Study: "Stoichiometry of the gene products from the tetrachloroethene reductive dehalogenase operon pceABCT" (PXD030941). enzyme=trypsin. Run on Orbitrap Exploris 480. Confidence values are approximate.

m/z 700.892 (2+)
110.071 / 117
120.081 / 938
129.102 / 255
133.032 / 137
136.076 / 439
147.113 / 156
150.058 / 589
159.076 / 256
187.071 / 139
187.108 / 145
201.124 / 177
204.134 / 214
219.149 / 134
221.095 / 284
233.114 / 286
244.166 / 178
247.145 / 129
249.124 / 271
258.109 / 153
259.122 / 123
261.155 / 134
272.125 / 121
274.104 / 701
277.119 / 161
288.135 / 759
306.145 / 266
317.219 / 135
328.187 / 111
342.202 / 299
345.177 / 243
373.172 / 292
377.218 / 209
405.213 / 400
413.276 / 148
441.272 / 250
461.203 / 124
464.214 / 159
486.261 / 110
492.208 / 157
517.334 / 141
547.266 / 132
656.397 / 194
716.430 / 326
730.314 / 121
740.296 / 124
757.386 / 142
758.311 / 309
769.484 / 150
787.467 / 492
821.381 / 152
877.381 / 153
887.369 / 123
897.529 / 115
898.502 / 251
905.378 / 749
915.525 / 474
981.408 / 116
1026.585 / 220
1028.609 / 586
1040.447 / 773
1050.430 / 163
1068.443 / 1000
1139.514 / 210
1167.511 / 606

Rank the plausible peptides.
1) SADVLQAAQSLIGK (secure, 99%)

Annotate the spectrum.
m/z 129.102: y1-H2O
m/z 147.113: y1
m/z 159.076: b2
m/z 187.108: y2-NH3
m/z 204.134: y2
m/z 274.104: b3
m/z 317.219: y3
m/z 328.187: int DVL
m/z 345.177: a4
m/z 373.172: b4
m/z 413.276: y4-NH3
m/z 517.334: y5
m/z 716.430: y7
m/z 787.467: y8
m/z 898.502: y9-NH3
m/z 915.525: y9
m/z 1028.609: y10